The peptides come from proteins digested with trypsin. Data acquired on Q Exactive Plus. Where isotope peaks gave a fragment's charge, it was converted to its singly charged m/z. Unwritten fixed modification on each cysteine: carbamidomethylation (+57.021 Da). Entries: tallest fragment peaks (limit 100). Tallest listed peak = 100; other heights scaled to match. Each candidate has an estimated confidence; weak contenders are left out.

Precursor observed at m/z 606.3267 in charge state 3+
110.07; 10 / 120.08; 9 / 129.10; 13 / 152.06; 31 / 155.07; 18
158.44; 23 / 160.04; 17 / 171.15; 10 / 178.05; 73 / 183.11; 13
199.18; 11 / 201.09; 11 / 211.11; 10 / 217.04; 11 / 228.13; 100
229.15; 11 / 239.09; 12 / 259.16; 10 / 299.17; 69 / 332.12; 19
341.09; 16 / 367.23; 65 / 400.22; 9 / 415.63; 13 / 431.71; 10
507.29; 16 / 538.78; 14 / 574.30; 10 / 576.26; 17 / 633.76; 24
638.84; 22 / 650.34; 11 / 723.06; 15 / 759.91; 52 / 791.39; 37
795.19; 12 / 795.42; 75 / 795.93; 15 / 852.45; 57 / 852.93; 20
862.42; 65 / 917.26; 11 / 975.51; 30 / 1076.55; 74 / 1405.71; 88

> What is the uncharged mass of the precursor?
First m/z − 1.00728, then × 3: 1815.958 Da.

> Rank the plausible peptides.
INALETVTIASKAGDEGK (very strong)

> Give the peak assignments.
  576.26 y6
  791.39 y8
  862.42 y9
  431.71 y9^2+
  975.51 y10
  1076.55 y11
  538.78 y11^2+
  638.84 y13^2+
  1405.71 y14
  759.91 y15^2+
  795.42 y16^2+
  852.45 y17^2+
  228.13 b2
  299.17 b3
  129.10 y1-H2O
  211.11 b2-NH3